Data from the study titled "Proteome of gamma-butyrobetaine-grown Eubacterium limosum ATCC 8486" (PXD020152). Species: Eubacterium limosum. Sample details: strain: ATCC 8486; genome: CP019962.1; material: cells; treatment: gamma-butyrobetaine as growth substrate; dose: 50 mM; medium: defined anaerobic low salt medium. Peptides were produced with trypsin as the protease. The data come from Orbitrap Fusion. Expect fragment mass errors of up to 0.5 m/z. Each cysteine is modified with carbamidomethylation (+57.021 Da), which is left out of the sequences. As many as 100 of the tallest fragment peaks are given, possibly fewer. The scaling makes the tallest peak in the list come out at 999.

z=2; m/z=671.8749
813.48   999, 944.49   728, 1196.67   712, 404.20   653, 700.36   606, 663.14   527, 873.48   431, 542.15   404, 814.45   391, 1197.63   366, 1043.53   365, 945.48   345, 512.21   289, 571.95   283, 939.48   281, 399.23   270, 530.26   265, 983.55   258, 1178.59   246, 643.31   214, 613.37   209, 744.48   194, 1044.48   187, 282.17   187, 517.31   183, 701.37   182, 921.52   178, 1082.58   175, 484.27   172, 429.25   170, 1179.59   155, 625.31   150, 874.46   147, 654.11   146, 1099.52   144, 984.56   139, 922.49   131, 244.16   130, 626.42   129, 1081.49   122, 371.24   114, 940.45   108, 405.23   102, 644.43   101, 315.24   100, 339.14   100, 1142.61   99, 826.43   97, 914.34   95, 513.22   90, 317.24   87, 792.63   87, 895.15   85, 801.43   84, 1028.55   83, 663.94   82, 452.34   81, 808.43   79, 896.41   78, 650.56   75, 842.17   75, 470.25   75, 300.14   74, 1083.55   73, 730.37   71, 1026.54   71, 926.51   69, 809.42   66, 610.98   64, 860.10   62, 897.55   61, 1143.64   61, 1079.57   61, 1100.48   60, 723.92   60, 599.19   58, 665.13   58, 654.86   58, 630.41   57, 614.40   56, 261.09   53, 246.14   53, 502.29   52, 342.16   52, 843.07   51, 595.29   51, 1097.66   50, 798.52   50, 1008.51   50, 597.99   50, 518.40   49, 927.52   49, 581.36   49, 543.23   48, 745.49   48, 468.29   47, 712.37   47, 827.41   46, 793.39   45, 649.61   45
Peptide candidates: {"EMVGILSAINAPK": "99%"}
PTMs: none
Molecular formula: C59H103N15O18S
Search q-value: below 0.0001
Measured neutral mass: 1341.735 Da
Fragment matches: 244.16 = y2+, 261.09 = b2+, 315.24 = y3+, 342.16 = b3-H2O+, 399.23 = b4-H2O+, 429.25 = y4+, 502.29 = a5+, 512.21 = b5-H2O+, 513.22 = b5-H2O+ isotope, 530.26 = b5+, 542.15 = y11++ or y5+, 595.29 = y6-H2O+, 613.37 = y6+, 614.40 = y6+ isotope, 625.31 = b6-H2O+, 643.31 = b6+, 644.43 = b6+ isotope, 663.14 = parent-H2O++, 700.36 = y7+, 701.37 = y7+ isotope, 712.37 = b7-H2O+, 730.37 = b7+, 801.43 = b8+, 813.48 = y8+, 814.45 = y8+ isotope, 896.41 = b9-H2O+, 914.34 = b9+, 926.51 = y9+, 927.52 = y9+ isotope, 983.55 = y10+, 984.56 = y10+ isotope, 1028.55 = b10+, 1081.49 = b11-H2O+, 1082.58 = y11+ or b11-NH3+, 1099.52 = b11+, 1100.48 = b11+ isotope, 1178.59 = b12-H2O+, 1196.67 = b12+, 1197.63 = b12+ isotope